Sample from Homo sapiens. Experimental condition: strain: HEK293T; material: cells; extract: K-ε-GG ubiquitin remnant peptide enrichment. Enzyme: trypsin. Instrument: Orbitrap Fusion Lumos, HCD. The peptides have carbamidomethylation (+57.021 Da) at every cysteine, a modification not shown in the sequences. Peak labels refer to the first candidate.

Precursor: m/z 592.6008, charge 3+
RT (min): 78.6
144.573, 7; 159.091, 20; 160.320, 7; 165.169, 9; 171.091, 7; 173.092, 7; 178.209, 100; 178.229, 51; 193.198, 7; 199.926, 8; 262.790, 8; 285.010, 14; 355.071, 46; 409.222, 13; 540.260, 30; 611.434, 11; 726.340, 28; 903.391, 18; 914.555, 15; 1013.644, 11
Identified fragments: [(159.091, "imm. W"), (409.222, "y3"), (540.260, "y4"), (726.340, "y5"), (903.391, "b7")]
Peptide call: VK[+114.0429]MEDGEFWMSFR
Probability correct: 0.90
Not ruled out: n/a
PTMs: a diglycine remnant of ubiquitin on K2
Formula: C79H114N20O23S2
Error: -0.1 ppm
Protein's organism: Homo sapiens
Observed mass: 1774.781 Da
Residues whose order the peaks leave open: V1-E7, S11-R13